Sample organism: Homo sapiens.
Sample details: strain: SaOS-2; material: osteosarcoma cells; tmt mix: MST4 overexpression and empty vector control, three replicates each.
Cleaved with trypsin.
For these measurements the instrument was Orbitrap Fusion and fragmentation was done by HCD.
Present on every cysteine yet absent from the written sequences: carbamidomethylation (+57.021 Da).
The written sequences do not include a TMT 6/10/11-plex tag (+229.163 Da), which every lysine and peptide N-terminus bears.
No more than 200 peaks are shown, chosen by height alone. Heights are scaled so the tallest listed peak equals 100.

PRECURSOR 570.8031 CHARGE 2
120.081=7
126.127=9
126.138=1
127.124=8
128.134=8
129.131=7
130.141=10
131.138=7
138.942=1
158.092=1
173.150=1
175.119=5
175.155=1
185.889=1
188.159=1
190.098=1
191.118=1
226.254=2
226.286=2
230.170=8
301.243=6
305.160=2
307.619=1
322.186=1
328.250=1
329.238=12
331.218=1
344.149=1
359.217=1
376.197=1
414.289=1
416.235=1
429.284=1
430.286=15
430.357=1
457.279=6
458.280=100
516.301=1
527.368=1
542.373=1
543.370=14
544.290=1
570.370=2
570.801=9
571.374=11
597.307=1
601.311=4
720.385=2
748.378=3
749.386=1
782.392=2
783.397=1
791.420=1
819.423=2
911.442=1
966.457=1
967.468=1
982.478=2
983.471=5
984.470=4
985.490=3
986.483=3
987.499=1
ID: EGQGFAFR (fairly confident, 90%)
Modified residues: only the fixed ones | Molecular formula: C49[13C]4H78N13[15N]O14 | Theoretical neutral mass: 1139.5926 Da | Intensity explained: 34% | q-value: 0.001 | From protein: Thyroid transcription factor 1-associated protein 26 (CCDC59, Q9P031) | Species: Homo sapiens | Order taken from the database: none
Ions assigned:
175.12 y1
322.19 y2
597.31 y5
782.39 y7
359.22 b1
416.24 b2
544.29 b3
601.31 b4
748.38 b5
819.42 b6
158.09 y1-17
305.16 y2-17
376.20 y3-17
331.22 a1
516.30 a3
720.39 a5
791.42 a6
570.80 prec^2
120.08 immonium F
230.17 tag ion
126.13 reporter
127.12 reporter
128.13 reporter
129.13 reporter
130.14 reporter
131.14 reporter
749.39 b5 M+1
783.40 y7 M+1